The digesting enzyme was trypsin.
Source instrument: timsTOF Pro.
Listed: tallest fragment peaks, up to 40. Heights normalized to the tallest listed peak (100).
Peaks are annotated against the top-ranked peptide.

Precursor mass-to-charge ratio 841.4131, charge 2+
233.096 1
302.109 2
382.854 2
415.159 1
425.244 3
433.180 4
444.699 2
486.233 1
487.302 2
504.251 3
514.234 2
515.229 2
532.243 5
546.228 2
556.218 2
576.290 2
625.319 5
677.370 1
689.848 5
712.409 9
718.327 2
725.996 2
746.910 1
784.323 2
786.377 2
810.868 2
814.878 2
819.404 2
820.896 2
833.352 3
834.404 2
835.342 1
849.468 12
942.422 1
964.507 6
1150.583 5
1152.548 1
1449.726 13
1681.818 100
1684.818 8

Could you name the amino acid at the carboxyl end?
Arginine, i.e. R.

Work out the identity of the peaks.
y(4) 487.302 | y(6) +PQ 712.409 | y(7) +H 849.468 | y(7)^2 425.244 | y(8) +D 964.507 | y(9) +W 1150.583 | y(10)^2 +V 625.319 | y(11)^2 +E 689.848 | y(12) +A 1449.726 | b(2) +TM 233.096 | b(4) +AE 433.180 | b(5) +V 532.243 | b(6) +W 718.327 | b(7) +D 833.352 | b(4)-H2O 415.159 | b(5)-H2O 514.234 | a(5) 504.251 | precursor 1681.818 | internal-AEVW 486.233

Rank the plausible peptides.
TMAEVWDHPQLQAR
Estimated confidence: high, 99%

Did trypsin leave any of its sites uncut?
None were missed.

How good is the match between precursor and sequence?
Error +4.4 ppm vs. calculated m/z 841.4094.

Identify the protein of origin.
CAIB/BAIF family protein (BruAb2_0161, Q579S9), residues 330 to 343.